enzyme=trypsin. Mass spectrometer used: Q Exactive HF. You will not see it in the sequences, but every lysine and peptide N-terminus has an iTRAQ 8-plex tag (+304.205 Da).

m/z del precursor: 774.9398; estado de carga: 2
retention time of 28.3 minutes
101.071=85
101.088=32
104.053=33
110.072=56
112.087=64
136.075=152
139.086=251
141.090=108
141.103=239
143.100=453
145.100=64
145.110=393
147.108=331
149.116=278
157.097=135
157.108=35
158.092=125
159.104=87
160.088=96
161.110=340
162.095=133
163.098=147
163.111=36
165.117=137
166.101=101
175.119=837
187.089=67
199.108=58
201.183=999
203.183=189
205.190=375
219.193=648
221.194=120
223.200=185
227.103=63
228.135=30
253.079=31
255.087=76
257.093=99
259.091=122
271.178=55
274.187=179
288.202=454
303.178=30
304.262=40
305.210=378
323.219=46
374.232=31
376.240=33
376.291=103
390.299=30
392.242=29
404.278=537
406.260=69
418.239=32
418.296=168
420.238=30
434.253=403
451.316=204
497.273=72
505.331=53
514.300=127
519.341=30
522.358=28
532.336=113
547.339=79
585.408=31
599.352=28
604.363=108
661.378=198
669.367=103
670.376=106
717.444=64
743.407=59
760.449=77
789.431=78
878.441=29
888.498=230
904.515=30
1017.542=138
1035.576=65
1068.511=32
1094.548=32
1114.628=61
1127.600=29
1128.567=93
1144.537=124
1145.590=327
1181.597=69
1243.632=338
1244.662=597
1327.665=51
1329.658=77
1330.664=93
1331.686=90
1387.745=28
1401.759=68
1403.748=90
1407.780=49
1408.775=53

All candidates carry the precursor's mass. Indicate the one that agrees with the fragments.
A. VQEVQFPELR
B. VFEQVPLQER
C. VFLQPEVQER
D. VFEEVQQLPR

It's A: VQEVQFPELR. Matching b and y ions: 12 for A, 3 for B, 3 for C and 3 for D.

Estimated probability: 0.99
Marked peaks:
Q immonium	101.07
R-NH3 immonium	112.09
y1-H2O	157.11
y1-NH3	158.09
y1	175.12
y2-NH3	271.18
y2	288.20
whole tag	305.21
a1	376.29
b1	404.28
y4-NH3	497.27
y4	514.30
b2	532.34
b3	661.38
b4	760.45
y6	789.43
b5	888.50
y8	1017.54
b6	1035.58
b7-H2O	1114.63
y9-H2O	1127.60
y9-NH3	1128.57
y9	1145.59
b8-NH3	1244.66